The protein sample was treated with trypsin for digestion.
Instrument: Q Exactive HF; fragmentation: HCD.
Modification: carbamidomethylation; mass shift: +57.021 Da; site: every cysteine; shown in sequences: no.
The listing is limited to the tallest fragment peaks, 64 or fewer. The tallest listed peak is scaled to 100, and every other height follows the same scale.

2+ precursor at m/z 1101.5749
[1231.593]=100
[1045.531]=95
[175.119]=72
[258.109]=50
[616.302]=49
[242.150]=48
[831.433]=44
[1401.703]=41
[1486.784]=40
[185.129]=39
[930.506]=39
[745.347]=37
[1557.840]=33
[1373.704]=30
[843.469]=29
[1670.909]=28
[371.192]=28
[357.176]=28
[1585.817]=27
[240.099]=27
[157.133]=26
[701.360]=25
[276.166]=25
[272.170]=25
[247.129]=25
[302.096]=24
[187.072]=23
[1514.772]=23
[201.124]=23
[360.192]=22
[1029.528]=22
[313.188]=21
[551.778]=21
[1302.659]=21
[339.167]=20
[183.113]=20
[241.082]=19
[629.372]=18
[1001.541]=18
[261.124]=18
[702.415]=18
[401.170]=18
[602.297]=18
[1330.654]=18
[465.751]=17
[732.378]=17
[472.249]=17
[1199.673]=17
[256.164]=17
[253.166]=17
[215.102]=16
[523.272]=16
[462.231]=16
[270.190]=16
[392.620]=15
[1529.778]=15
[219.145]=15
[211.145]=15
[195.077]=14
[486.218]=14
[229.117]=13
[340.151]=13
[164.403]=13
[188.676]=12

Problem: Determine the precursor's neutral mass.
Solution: Result 2201.135 Da; calc: (m/z − 1.00728) × 2.

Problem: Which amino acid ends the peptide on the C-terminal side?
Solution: E = glutamate.

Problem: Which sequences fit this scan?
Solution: {"SDLRPYVVDGEVALALQEVE": 0.99}

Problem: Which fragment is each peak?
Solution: y2 (247.129); b4 (472.249); b6 (732.378); b7 (831.433); b8 (930.506); b9 (1045.531); b10(2+) (551.778); b11 (1231.593); b11(2+) (616.302); b12 (1330.654); b13 (1401.703); b13(2+) (701.360); b14 (1514.772); b15 (1585.817); y2-H2O (229.117); y4-H2O (486.218); a12 (1302.659); a13 (1373.704); a14 (1486.784); internal ALA (256.164); internal DGE (302.096); internal ALQ (313.188); internal QEV-H2O (339.167); internal QEV (357.176); internal PYV (360.192); internal LQE (371.192)

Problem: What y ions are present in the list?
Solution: y2.